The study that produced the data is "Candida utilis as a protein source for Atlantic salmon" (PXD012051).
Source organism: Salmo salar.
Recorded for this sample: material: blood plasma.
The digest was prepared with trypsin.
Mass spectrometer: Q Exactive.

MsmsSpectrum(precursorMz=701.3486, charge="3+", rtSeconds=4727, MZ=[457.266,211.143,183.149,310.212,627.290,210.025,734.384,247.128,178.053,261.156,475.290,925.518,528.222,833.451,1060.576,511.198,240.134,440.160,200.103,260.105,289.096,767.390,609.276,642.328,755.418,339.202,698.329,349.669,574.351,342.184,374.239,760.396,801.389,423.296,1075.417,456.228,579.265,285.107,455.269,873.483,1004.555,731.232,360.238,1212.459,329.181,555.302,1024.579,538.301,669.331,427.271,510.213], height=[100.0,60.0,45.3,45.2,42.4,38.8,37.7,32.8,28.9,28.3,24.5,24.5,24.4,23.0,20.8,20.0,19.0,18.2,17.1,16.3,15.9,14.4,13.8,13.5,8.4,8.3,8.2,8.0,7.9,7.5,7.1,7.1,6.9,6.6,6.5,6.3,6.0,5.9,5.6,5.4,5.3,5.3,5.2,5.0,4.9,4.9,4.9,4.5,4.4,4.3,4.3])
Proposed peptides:
- QC(+57.02)PAAVAQSEGGLVC(+57.02)VTINK (prob. 0.99)
Mods: carbamidomethylation on C2 and carbamidomethylation on C15 | Monoisotopic mass: 2101.0296 Da | Mass error: -2.7 ppm | Share of listed intensity explained: 37% | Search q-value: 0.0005 | Source protein: Uncharacterized protein si:ch1073-126c3.2 (si:ch1073-126c3.2, A0A1S3SDM0) | Position in protein: 97-116 | Species: Salmo salar
Labelled peaks: 240.134 internal PAA; 261.156 y2; 289.096 b2; 329.181 internal TIN; 339.202 internal PAAV; 374.239 y3; 440.160 b4-17; 475.290 y4; 510.213 b5-18; 511.198 b5-17; 528.222 b5; 574.351 y5; 609.276 b6-18; 627.290 b6; 698.329 b7; 734.384 y6; 833.451 y7; 1060.576 y10